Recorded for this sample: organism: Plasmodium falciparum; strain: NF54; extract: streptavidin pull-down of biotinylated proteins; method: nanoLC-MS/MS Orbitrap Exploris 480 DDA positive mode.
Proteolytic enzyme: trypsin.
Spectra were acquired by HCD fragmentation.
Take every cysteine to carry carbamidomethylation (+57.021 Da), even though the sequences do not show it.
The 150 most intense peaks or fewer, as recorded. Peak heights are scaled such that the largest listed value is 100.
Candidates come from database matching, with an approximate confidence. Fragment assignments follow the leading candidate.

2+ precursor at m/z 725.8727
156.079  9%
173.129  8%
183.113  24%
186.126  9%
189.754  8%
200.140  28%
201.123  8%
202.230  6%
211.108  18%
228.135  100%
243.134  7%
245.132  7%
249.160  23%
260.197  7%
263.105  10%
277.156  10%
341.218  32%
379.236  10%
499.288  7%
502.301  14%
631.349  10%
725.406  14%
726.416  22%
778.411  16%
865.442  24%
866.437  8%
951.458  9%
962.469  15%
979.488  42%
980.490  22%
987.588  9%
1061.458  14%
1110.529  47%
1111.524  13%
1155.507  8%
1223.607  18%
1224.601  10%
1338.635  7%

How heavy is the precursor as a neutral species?
1449.731 Da = 2 × (m/z − 1.00728).

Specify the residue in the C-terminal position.
K = lysine.

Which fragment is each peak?
a2 at 200.140; b2-NH3 at 211.108; b2 at 228.135; internal-LM at 245.132; y2 at 260.197; b3 at 341.218; y4 at 502.301; y5 at 631.349; y6 at 778.411; y7 at 865.442; y8-NH3 at 962.469; y8 at 979.488; y8 13C at 980.490; y9 at 1110.529; y9 13C at 1111.524; y10 at 1223.607; y10 13C at 1224.601

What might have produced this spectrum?
INLMNSFENQIK (firm)

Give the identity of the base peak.
m/z 228.135 corresponds to b2, i.e. the first 2 residues (IN), charge 1+.

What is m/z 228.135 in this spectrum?
The peak at m/z 228.135 is the ion b2, which here means the first 2 residues (IN), charge 1+.

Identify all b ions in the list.
b2 and b3.